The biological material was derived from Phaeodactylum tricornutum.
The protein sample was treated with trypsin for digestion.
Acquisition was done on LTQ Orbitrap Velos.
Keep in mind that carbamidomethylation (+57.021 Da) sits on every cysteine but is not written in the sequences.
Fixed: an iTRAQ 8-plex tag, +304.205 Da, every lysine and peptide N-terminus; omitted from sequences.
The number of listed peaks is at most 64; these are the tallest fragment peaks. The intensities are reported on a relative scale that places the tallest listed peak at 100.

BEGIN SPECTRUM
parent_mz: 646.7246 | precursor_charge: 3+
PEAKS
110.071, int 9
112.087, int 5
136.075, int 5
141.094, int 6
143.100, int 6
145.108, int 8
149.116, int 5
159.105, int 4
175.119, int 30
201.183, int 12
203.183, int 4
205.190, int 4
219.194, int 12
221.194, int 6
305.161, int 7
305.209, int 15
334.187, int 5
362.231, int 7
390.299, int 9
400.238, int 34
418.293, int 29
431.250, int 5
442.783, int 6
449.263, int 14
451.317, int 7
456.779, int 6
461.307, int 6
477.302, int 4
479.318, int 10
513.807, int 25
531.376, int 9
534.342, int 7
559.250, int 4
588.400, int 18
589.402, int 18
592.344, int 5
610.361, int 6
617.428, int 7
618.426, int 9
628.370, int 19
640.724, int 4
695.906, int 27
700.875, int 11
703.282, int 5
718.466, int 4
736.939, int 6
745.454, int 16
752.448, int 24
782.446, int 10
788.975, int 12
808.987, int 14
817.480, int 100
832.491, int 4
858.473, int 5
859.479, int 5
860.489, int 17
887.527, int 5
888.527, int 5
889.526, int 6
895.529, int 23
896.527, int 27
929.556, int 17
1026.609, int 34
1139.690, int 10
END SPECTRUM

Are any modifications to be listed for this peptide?
No, nothing to report.

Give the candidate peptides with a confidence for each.
GSPPRIPPNAVLIFR
P(correct): 99%

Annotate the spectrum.
175.119 [y_1] | 718.466 [y_6] | 832.491 [y_7] | 929.556 [y_8] | 1026.609 [y_9] | 513.807 [y_9++] | 1139.690 [y_10] | 745.454 [y_13++] | 788.975 [y_14++] | 362.231 [b_1] | 449.263 [b_2] | 400.238 [b_5++] | 456.779 [b_6++] | 695.906 [b_11++] | 752.448 [b_12++] | 808.987 [b_13++] | 305.161 [y_2-NH3] | 736.939 [y_13-NH3++] | 431.250 [b_2-H2O] | 782.446 [b_5-NH3] | 895.529 [b_6-NH3] | 640.724 [precursor-H2O+++] | 592.344 [internal PPNAVL] | 112.087 [immonium R-NH3] | 305.209 [tag ion]

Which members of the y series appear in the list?
y1, y6, y7, y8, y9, y10, y13 and y14.

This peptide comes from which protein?
peptidylprolyl isomerase (PTTT1_LOCUS29469, A0A8J9S8U2), residues 108 to 122.

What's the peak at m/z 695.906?
At m/z 695.906: b_11++, corresponding to the first 11 residues (GSPPRIPPNAV), charge 2+.